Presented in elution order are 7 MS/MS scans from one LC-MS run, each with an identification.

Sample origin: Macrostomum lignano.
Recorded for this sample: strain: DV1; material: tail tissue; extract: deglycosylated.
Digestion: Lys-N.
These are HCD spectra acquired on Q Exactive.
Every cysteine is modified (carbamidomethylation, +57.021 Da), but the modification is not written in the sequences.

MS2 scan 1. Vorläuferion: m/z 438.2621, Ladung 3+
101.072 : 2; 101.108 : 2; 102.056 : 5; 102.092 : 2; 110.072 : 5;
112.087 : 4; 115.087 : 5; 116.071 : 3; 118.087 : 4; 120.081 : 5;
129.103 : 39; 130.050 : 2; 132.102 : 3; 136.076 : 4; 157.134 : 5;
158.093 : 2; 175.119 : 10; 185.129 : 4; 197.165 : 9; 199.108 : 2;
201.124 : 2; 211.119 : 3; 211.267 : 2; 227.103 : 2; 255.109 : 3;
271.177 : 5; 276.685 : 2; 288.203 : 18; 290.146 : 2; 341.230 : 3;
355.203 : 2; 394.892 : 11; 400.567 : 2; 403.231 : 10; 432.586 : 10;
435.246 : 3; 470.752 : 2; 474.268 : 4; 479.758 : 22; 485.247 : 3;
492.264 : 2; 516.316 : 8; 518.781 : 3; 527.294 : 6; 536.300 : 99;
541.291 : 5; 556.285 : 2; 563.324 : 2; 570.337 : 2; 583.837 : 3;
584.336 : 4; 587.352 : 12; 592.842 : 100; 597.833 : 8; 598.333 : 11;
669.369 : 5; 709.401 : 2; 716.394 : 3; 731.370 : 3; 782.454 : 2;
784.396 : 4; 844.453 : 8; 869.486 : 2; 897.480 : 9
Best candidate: KLARGAEALDRL 99%
Chemical formula: C56H101N19O17
Theoretical neutral mass: 1311.7623 Da
Precursor mass error: +1.7 ppm
Backbone bonds with an ion: 9 of 11
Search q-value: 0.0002
Assigned peaks: 592.842 -> y11++, 536.300 -> y10++, 288.203 -> y2, 587.352 -> y5, 432.586 -> precursor-NH3+++, 403.231 -> y3, 516.316 -> y4, 844.453 -> y8, 527.294 -> y10-H2O++, 157.134 -> int(LA-CO), 271.177 -> y2-NH3, 102.056 -> imm. E, 584.336 -> y11-H2O++ iso1, 112.087 -> imm. R-NH3, 185.129 -> int(LA), 583.837 -> y11-H2O++, 716.394 -> y6, 132.102 -> y1, 341.230 -> int(LAR), 709.401 -> b7-NH3, 355.203 -> b7-NH3++, 492.264 -> y9-NH3++, 101.108 -> a1

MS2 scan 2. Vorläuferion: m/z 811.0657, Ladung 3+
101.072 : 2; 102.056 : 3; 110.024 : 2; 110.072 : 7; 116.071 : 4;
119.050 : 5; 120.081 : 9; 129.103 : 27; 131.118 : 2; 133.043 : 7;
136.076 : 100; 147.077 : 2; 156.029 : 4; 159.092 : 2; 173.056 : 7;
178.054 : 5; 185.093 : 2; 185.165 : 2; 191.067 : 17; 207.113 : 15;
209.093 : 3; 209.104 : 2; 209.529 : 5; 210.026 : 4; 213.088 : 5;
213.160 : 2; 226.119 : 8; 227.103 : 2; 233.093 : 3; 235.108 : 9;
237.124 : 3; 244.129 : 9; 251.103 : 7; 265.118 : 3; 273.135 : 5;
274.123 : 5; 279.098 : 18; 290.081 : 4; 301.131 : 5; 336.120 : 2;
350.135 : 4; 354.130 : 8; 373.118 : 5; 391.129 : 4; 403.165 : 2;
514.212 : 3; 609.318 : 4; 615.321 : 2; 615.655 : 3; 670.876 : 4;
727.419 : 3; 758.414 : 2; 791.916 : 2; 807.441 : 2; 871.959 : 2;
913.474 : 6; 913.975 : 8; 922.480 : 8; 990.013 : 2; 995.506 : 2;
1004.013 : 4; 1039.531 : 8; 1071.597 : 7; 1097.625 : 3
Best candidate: KDPFRGGKNQLVLCETYAYDG 90%
Chemical formula: C107H163N29O34S
Theoretical neutral mass: 2430.1638 Da
Precursor mass error: +4.7 ppm
Backbone bonds with an ion: 9 of 20
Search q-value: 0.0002
Assigned peaks: 136.076 -> imm. Y, 279.098 -> int(YD), 191.067 -> y2, 207.113 -> int(YA-CO), 120.081 -> imm. F, 244.129 -> b2, 235.108 -> int(YA), 1039.531 -> b18++, 354.130 -> y3, 922.480 -> b16++, 226.119 -> b2-H2O, 913.975 -> b16-NH3++, 173.056 -> y2-H2O, 251.103 -> int(YD-CO), 133.043 -> imm. C(cam), 913.474 -> b16-H2O++, 274.123 -> int(LC), 373.118 -> int(CET-H2O), 213.088 -> int(DP), 290.081 -> int(CE), 1004.013 -> b17++, 391.129 -> int(CET), 350.135 -> int(AYD), 670.876 -> b12++, 727.419 -> b13++, 102.056 -> imm. E, 237.124 -> int(TY-CO), 265.118 -> int(TY), 871.959 -> b15++, 101.072 -> imm. Q, 185.165 -> int(LV-CO), 995.506 -> b17-NH3++, 403.165 -> int(LCE), 336.120 -> y3-H2O, 807.441 -> b14++, 185.093 -> int(DP-CO), 227.103 -> b2-NH3, 213.160 -> int(LV)

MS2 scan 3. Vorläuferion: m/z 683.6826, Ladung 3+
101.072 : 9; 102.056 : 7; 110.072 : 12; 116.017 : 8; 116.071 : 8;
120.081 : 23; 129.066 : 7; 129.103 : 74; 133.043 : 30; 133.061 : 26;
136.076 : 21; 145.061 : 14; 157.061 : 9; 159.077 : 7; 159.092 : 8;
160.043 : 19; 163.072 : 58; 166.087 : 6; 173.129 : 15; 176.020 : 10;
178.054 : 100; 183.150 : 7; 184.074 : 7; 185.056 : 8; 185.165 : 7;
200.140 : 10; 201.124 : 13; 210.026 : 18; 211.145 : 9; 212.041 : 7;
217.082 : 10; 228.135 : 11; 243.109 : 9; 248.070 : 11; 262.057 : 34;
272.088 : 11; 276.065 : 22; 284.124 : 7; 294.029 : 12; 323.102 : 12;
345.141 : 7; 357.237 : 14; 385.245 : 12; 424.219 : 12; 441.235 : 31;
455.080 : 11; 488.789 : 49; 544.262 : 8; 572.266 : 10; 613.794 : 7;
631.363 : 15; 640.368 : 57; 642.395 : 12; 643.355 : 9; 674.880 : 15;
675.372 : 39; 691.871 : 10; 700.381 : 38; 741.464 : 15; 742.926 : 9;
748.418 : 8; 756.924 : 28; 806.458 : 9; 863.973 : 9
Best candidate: KKTGNLVSLSEQNLVDCSG 99%
Chemical formula: C84H145N25O32S
Theoretical neutral mass: 2048.0208 Da
Precursor mass error: +2.5 ppm
Backbone bonds with an ion: 9 of 18
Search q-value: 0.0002
Assigned peaks: 129.103 -> b2++, 163.072 -> y2, 700.381 -> b13++, 133.043 -> imm. C(cam), 756.924 -> b14++, 741.464 -> b7, 145.061 -> y2-H2O, 642.395 -> b6, 323.102 -> y3, 691.871 -> b13-NH3++, 643.355 -> b12++, 806.458 -> b15++, 863.973 -> b16++, 101.072 -> imm. Q, 102.056 -> imm. E, 345.141 -> int(SEQ)

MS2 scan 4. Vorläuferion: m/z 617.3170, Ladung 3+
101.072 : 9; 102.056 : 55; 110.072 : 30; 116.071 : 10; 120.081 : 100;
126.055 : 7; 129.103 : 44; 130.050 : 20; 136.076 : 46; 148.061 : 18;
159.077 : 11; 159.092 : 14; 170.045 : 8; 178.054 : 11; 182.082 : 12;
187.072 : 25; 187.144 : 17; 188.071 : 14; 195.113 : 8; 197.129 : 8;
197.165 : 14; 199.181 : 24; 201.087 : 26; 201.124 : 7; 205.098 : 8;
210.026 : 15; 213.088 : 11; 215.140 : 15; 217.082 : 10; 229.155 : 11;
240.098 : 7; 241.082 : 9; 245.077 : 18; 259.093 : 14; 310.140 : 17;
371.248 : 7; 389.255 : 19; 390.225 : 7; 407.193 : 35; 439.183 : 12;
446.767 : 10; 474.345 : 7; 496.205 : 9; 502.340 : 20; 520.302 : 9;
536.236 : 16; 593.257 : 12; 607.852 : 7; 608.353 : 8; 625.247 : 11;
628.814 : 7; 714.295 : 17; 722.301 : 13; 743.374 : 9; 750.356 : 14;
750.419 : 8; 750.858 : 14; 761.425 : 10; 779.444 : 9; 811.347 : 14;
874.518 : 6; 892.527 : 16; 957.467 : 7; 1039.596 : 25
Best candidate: KEHLVATLFPPPDEGEA 90%
Chemical formula: C84H128N20O27
Theoretical neutral mass: 1848.9258 Da
Precursor mass error: +1.8 ppm
Backbone bonds with an ion: 4 of 16
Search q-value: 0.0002
Assigned peaks: 120.081 -> imm. F, 102.056 -> imm. E, 407.193 -> int(PPPD), 110.072 -> imm. H, 201.087 -> y2-H2O, 1039.596 -> b9, 310.140 -> int(PPD), 714.295 -> y7, 892.527 -> b8, 536.236 -> int(PPPDE), 811.347 -> y8, 439.183 -> int(PPDE), 593.257 -> int(PPPDEG), 625.247 -> int(PPDEGE), 446.767 -> b8++, 761.425 -> b7-H2O, 496.205 -> int(PPDEG), 520.302 -> b9++, 779.444 -> b7, 608.353 -> b11-H2O++, 390.225 -> b7++, 874.518 -> b8-H2O

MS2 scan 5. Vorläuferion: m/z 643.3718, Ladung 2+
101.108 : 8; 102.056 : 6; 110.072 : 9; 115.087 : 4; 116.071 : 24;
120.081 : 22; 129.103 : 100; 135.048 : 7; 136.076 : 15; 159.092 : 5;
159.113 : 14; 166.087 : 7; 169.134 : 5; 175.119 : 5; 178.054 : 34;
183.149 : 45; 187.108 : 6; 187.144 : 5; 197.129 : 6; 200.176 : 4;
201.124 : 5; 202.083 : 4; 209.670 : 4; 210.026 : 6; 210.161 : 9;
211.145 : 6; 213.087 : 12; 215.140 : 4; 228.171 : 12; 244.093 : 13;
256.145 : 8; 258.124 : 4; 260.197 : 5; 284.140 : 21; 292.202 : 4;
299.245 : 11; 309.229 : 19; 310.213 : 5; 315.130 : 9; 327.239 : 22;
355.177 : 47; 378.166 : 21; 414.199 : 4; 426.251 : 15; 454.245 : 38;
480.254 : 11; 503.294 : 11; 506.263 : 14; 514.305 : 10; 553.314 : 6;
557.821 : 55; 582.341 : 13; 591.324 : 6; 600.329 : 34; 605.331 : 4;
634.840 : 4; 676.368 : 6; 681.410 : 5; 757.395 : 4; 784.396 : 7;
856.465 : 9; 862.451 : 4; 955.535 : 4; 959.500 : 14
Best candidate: KVVPWAVKPDF 99%
Chemical formula: C64H96N14O14
Theoretical neutral mass: 1284.7230 Da
Precursor mass error: +4.7 ppm
Backbone bonds with an ion: 8 of 10
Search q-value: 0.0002
Assigned peaks: 355.177 -> int(PWA), 454.245 -> int(VPWA), 327.239 -> b3, 120.081 -> imm. F, 378.166 -> y3, 309.229 -> b3-H2O, 506.263 -> y4, 959.500 -> y8, 582.341 -> int(PWAVK), 228.171 -> b2, 480.254 -> y8++, 299.245 -> a3, 210.161 -> b2-H2O, 101.108 -> a1, 166.087 -> y1, 211.145 -> b2-NH3, 676.368 -> y6, 159.092 -> imm. W, 681.410 -> b6, 310.213 -> b3-NH3, 862.451 -> y7, 200.176 -> a2, 605.331 -> y5

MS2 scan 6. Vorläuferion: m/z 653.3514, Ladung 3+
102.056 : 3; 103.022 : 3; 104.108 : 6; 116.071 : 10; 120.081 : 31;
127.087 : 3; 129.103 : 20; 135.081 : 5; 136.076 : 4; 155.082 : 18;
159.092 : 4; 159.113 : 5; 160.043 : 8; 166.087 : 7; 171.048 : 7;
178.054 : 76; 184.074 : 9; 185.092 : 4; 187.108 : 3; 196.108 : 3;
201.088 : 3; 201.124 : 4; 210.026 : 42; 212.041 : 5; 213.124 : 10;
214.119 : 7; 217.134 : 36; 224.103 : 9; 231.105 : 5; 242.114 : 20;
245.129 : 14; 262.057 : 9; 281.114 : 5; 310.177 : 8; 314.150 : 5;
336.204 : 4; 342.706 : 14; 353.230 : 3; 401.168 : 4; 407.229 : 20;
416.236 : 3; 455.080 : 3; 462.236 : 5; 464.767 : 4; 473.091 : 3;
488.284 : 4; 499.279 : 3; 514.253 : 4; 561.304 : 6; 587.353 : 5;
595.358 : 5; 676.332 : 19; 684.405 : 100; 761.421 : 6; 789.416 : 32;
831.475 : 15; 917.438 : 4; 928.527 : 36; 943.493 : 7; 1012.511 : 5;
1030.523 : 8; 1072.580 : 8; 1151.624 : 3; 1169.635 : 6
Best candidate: KFADVDIPGSPFPVRIEA 99%
Chemical formula: C91H140N22O26
Theoretical neutral mass: 1957.0309 Da
Precursor mass error: +0.7 ppm
Backbone bonds with an ion: 11 of 17
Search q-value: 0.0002
Assigned peaks: 684.405 -> y6, 928.527 -> y8, 217.134 -> int(PF-CO), 789.416 -> b7, 120.081 -> imm. F, 242.114 -> int(PGS), 676.332 -> b6, 155.082 -> int(PG), 831.475 -> y7, 342.706 -> y6++, 245.129 -> int(PF), 224.103 -> int(PGS-H2O), 1030.523 -> b10, 1072.580 -> y10, 943.493 -> b9, 761.421 -> a7, 1169.635 -> y11, 561.304 -> b5, 587.353 -> y5, 1012.511 -> b10-H2O, 462.236 -> b4, 595.358 -> int(PVRIE), 488.284 -> y4, 464.767 -> y8++, 401.168 -> int(ADVD), 185.092 -> int(SP), 102.056 -> imm. E, 499.279 -> y9-H2O++, 353.230 -> int(PVR), 416.236 -> y7++, 1151.624 -> y11-H2O, 201.088 -> y2-H2O, 127.087 -> int(PG-CO)

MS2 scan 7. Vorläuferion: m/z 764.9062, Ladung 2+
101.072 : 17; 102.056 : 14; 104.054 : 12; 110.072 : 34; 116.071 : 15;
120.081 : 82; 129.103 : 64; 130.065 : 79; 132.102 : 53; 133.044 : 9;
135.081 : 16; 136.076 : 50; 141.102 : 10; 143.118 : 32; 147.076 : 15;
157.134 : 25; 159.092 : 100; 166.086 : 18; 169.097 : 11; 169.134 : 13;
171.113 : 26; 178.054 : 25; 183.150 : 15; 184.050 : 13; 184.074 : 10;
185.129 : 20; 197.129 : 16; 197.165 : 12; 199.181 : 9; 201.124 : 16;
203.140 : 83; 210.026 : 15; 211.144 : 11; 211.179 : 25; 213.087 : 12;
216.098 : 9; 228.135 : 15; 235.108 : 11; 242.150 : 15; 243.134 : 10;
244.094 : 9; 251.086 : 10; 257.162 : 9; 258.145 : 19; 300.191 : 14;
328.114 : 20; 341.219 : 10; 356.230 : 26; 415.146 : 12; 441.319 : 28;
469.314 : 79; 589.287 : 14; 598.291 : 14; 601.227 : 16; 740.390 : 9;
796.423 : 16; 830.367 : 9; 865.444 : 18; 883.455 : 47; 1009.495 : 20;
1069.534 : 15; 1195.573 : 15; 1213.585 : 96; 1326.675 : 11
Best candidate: KGAVLPDDSWSGIAL 99%
Chemical formula: C69H109N17O22
Theoretical neutral mass: 1527.7933 Da
Precursor mass error: +3.0 ppm
Backbone bonds with an ion: 9 of 14
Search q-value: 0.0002
Assigned peaks: 159.092 -> imm. W, 1213.585 -> b12, 203.140 -> y2, 469.314 -> b5, 132.102 -> y1, 883.455 -> b9, 441.319 -> a5, 356.230 -> b4, 328.114 -> int(PDD), 185.129 -> y2-H2O, 258.145 -> int(SGI), 865.444 -> b9-H2O, 796.423 -> b8, 601.227 -> int(PDDSW), 1195.573 -> b12-H2O, 1069.534 -> b10, 228.135 -> int(GAV), 242.150 -> int(GIA), 598.291 -> b12-H2O++, 415.146 -> int(PDDS), 169.097 -> b2-NH3, 1326.675 -> b13, 341.219 -> int(GAVL), 257.162 -> b3